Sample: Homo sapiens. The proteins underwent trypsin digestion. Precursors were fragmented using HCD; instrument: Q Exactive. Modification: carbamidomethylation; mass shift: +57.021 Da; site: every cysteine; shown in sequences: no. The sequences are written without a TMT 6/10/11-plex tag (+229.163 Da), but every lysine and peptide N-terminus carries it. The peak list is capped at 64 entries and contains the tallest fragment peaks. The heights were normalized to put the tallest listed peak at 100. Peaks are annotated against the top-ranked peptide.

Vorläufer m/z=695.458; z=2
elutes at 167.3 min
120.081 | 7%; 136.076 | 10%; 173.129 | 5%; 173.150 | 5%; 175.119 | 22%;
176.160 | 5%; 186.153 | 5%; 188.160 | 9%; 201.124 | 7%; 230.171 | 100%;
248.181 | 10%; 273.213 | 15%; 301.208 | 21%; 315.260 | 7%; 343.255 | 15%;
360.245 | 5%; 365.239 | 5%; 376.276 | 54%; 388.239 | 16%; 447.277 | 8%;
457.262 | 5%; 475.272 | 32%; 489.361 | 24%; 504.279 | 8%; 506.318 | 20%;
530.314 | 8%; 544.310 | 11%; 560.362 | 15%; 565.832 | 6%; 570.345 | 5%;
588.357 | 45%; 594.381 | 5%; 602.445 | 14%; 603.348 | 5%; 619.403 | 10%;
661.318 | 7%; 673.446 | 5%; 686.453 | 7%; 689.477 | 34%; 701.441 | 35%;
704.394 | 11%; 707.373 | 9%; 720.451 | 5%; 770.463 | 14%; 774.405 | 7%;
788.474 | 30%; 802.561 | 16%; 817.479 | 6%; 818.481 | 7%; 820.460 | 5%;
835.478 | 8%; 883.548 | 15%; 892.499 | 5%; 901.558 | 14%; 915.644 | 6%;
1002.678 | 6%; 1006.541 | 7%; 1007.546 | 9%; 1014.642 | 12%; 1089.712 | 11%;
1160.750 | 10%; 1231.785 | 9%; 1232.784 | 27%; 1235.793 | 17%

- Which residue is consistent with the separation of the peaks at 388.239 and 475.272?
  The peaks are 87.033 apart, matching serine (S) with residue mass 87.032.

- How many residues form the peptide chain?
  Residue count: 9.

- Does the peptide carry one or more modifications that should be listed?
  No, none to report.

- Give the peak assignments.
  230.17 cleaved tag | 376.28 y1 | 588.36 b4 | 701.44 b5 | 689.48 y4 | 475.27 b3 | 788.47 b6 | 489.36 y2 | 301.21 b1 | 388.24 b2 | 802.56 y5 | 883.55 b7-H2O | 273.21 a1 | 560.36 a4 | 602.45 y3 | 901.56 b7 | 770.46 b6-H2O | 1014.64 b8 | 1089.71 y8 | 447.28 a3 | 686.45 parent-H2O++ | 201.12 internal-SL | 915.64 y6 | 1002.68 y7 | 673.45 a5 | 570.35 b4-H2O | 457.26 b3-H2O | 360.25 a2 | 173.13 internal-SL-CO

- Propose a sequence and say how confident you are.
  ASSLISLLK
Conf.: confident, 99%